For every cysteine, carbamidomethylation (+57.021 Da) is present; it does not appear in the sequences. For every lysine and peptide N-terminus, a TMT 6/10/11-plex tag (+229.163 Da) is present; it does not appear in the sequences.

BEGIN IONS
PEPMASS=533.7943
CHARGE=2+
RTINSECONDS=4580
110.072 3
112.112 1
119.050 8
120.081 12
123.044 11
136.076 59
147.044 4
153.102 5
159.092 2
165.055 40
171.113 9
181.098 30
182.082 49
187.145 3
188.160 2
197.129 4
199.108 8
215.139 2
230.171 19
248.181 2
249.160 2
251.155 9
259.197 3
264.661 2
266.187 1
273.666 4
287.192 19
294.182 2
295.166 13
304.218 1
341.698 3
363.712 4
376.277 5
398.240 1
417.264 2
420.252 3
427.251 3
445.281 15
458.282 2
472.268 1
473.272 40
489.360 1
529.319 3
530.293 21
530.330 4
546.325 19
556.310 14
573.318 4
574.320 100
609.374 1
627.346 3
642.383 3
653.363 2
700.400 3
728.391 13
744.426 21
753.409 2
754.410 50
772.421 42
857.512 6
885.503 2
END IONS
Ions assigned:
182.082 → y1 +Y
295.166 → y2 +L
287.192 → b1 +G
473.272 → b2 +W
574.320 → b3 +T
772.421 → b5 +PT
885.503 → b6 +L
556.310 → b3-H2O
653.363 → b4-H2O
754.410 → b5-H2O
259.197 → a1
445.281 → a2
546.325 → a3
744.426 → a5
857.512 → a6
171.113 → internal TP-CO
181.098 → internal TP-H2O
187.145 → internal TL-CO
197.129 → internal TL-H2O
199.108 → internal TP
215.139 → internal TL
136.076 → immonium Y
159.092 → immonium W
230.171 → tag ion
Peptide: GWTPTLY (95%)
Modifications: only the fixed ones
Cleavages seen: 5 of 6
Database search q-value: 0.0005
Source protein: Glycerol-3-phosphate dehydrogenase, mitochondrial (GPD2, A0A669DHF4)
Protein positions: 474-480
Protein's organism: Oreochromis niloticus
Observed mass: 1065.574 Da
Stretches of unproven order: P4-T5

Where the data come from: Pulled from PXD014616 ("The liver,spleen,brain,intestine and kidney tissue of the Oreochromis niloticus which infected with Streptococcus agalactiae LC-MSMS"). The biological source of the sample is Oreochromis niloticus niloticus. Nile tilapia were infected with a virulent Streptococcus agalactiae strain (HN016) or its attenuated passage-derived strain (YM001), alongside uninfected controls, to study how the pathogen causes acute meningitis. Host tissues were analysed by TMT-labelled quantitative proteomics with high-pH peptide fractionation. Recorded for this sample: fraction: 5. Digestion of the proteins employed trypsin. Setup: Q Exactive, HCD.